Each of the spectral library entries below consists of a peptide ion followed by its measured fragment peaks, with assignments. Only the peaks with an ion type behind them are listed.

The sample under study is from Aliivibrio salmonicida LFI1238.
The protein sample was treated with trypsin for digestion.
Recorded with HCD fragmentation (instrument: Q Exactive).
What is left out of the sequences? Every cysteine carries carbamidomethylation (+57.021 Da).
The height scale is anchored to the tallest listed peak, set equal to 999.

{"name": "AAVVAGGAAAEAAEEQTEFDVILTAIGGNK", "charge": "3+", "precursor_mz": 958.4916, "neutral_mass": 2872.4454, "ions": {"201.087": [179, "int(AE)"], "213.087": [94, "int(TE-H2O)"], "214.118": [104, "int(AAA)"], "231.097": [188, "int(TE)"], "240.098": [103, "int(EQ-H2O)"], "242.150": [947, "b3+"], "244.129": [94, "y2-NH3+"], "257.124": [125, "int(AGGA)"], "258.108": [100, "int(EQ)"], "261.155": [131, "y2+"], "263.103": [88, "int(FD)"], "270.181": [90, "int(AVV)"], "272.124": [169, "int(AAE)"], "313.223": [211, "a4+"], "318.177": [254, "y3+"], "341.218": [445, "b4+"], "343.162": [110, "int(AAAE)"], "375.198": [999, "y4+"], "384.260": [118, "a5+"], "401.167": [93, "int(EAAE)"], "412.255": [226, "b5+"], "488.283": [577, "y5+"], "526.299": [201, "b7+"], "559.320": [623, "y6+"], "597.336": [329, "b8+"], "660.367": [842, "y7+"], "668.372": [335, "b9+"], "739.410": [168, "b10+"], "773.451": [762, "y8+"], "868.453": [263, "b11+"], "886.535": [649, "y9+"], "939.490": [176, "b12+"], "985.605": [222, "y10+"], "1010.526": [134, "b13+"], "1100.631": [364, "y11+"], "1247.699": [434, "y12+"], "1376.744": [186, "y13+"], "1477.790": [192, "y14+"]}}
Conf.: very high, 99%

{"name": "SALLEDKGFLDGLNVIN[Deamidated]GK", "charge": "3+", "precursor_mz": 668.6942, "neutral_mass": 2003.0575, "ions": {"143.118": [67, "int(GL-CO)"], "147.113": [113, "y1+"], "157.133": [66, "int(AL-CO)"], "159.076": [404, "b2+"], "171.113": [46, "int(GL)"], "185.128": [73, "int(AL)"], "186.124": [178, "y2-H2O+"], "187.108": [48, "y2-NH3+"], "199.180": [220, "int(LL-CO)"], "204.134": [634, "y2+"], "214.118": [116, "int(NV)"], "215.139": [66, "int(LE-CO)"], "227.175": [123, "int(LL)"], "228.133": [50, "int(LN)"], "243.134": [62, "int(LE)"], "244.129": [125, "int(DK)"], "254.150": [41, "b3-H2O+"], "272.160": [517, "b3+"], "285.156": [73, "int(GLN)"], "286.139": [71, "int(LDG)"], "301.150": [180, "y3-H2O+"], "302.134": [44, "y3-NH3+"], "318.178": [40, "int(GFL)"], "319.161": [999, "y3+"], "327.202": [58, "int(LNV)"], "357.249": [39, "a4+"], "358.160": [54, "int(LED)"], "384.223": [72, "int(GLNV)"], "385.246": [52, "b4+"], "400.182": [50, "int(DGLN)"], "414.235": [115, "y4-H2O+"], "432.245": [434, "y4+"], "531.314": [120, "y5+"], "628.328": [41, "y6-NH3+"], "645.357": [262, "y6+"], "688.383": [40, "y13++"], "745.895": [44, "y14++"], "814.427": [66, "b8+"], "815.463": [175, "y8+"], "866.958": [76, "y16++"], "930.488": [184, "y9+"], "933.503": [38, "a9+"], "961.497": [101, "b9+"], "1043.573": [73, "y10+"], "1247.659": [109, "y12+"]}}
Conf.: very high, 99%

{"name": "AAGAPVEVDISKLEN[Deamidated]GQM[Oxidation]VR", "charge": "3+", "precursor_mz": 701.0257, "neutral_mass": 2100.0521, "ions": {"175.119": [150, "y1+"], "200.103": [999, "b3+"], "226.119": [108, "int(GAP)"], "243.145": [343, "a4+"], "271.140": [181, "b4+"], "274.187": [52, "y2+"], "326.135": [58, "int(EVD-H2O)"], "326.171": [310, "int(PVE)"], "344.145": [59, "int(EVD)"], "425.239": [102, "int(PVEV)"], "540.267": [218, "int(PVEVD)"], "542.305": [148, "y5-CH4SO+"], "606.303": [192, "y5+"], "653.350": [52, "int(PVEVDI)"], "657.331": [85, "y6-CH4SO+"], "703.853": [53, "y12++"], "721.329": [129, "y6+"], "753.389": [97, "y13++"], "785.909": [60, "y14-CH4SO++"], "786.379": [59, "y7-CH4SO+"], "808.905": [47, "y14-H2O++"], "817.909": [131, "y14++"], "850.373": [120, "y7+"], "867.441": [78, "y15++"], "883.971": [197, "y16-CH4SO++"], "899.460": [93, "y8-CH4SO+"], "915.971": [285, "y16++"], "963.460": [119, "y8+"], "980.001": [53, "y18++"], "1091.560": [50, "y9+"], "1114.593": [96, "y10-CH4SO+"], "1178.589": [126, "y10+"], "1342.704": [62, "y12-CH4SO+"], "1406.697": [57, "y12+"]}}
Conf.: very high, 98%